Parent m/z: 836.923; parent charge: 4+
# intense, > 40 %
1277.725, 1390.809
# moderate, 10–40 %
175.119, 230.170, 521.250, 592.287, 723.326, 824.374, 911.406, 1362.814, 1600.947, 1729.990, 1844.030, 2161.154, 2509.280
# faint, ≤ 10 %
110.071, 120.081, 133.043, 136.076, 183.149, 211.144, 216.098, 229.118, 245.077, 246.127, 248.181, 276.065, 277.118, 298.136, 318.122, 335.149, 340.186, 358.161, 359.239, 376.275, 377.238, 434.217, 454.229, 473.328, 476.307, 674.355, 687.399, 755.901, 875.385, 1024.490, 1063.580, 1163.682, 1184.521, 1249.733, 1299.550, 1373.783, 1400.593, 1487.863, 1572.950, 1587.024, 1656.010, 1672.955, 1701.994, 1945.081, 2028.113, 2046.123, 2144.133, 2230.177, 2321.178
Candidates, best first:
#1 (+229.16)-FVSENK(+229.16)NLPIENTTDC(+57.02)LSTMASVC(+57.02)R	99%
Elemental formula: C135[13C]8H236N36[15N]2O47S3; Calculated monoisotopic mass: 3343.6616 Da; Share of listed intensity explained: 83%; Bond coverage: 21 of 24; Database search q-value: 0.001; Protein's organism: Homo sapiens; Residues whose order the peaks leave open: S3-K6
Peak assignments: {"120.081": "F immonium", "133.043": "C(cam) immonium", "175.119": "y(1)", "183.149": "internal LP-CO", "211.144": "internal LP", "216.098": "internal NT", "230.170": "tag ion", "276.065": "internal DC(+57.02)", "318.122": "y(2)-NH3", "335.149": "y(2)", "340.186": "internal PIE", "377.238": "b(1)", "434.217": "y(3)", "454.229": "internal PIEN", "476.307": "b(2)", "521.250": "y(4)", "592.287": "y(5)", "687.399": "b(8)-NH3++", "723.326": "y(6)", "824.374": "y(7)", "911.406": "y(8)", "1024.490": "y(9)", "1163.682": "b(6)", "1184.521": "y(10)", "1249.733": "a(7)", "1277.725": "b(7)", "1299.550": "y(11)", "1362.814": "a(8)", "1373.783": "b(8)-NH3", "1390.809": "b(8)", "1400.593": "y(12)", "1487.863": "b(9)", "1572.950": "a(10)", "1600.947": "b(10)", "1701.994": "a(11)", "1729.990": "b(11)", "1844.030": "b(12)", "1945.081": "b(13)", "2028.113": "b(14)-H2O", "2046.123": "b(14)", "2144.133": "b(15)-NH3", "2161.154": "b(15)", "2321.178": "b(16)"}

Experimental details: The sample was obtained from Homo sapiens. Experimental condition: material: esophageal biopsy; multiplexed: Barrett's esophagus, paired adjacent normal and non-Barrett's control biopsies. Proteolysis: trypsin. Measured on Q Exactive HF-X. Charge deconvolution was applied to those fragments whose charge was readable.